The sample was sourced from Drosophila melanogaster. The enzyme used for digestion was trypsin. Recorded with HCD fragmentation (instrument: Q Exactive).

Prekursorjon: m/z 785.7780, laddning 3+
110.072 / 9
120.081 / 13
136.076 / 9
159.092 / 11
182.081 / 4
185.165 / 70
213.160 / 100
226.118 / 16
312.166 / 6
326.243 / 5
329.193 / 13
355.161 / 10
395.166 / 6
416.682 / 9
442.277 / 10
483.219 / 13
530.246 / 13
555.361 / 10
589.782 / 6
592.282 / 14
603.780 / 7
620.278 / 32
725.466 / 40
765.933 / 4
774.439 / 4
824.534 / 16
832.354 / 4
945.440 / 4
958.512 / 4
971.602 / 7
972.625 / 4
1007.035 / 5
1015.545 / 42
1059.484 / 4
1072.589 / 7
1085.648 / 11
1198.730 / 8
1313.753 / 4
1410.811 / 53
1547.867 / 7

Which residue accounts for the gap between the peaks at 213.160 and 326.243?
Here the gap is 113.083, a match for leucine or isoleucine (L/I) with its residue mass of 113.084.

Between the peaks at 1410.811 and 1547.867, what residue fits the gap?
The spacing of 137.056 matches histidine (H), whose residue mass is 137.059.

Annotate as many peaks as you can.
imm. H at 110.07, imm. F at 120.08, a2 at 185.17, b2 at 213.16, int. PQ at 226.12, y3-NH3 at 312.17, b3 at 326.24, y3 at 329.19, int. PQE at 355.16, int. EQH at 395.17, y4 at 442.28, int. PQEQ at 483.22, y5 at 555.36, int. PQEQH at 620.28, y7 at 725.47, y14++ at 774.44, y8 at 824.53, y17-NH3++ at 958.51, y9 at 971.60, y18-NH3++ at 1007.04, y18++ at 1015.55, y10 at 1085.65, y11 at 1198.73, y12 at 1313.75, y13 at 1410.81, y14 at 1547.87

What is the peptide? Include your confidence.
* VLIPQEQHPDINFVGLLIGPR - high

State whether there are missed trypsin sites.
It has none.

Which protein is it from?
Branchpoint-bridging protein (SF1, Q9VEJ1), residues 395 to 415; it is shared, with other genes numbering 1.

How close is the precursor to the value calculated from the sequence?
m/z calculated: 785.7776. Resulting error: +0.5 ppm.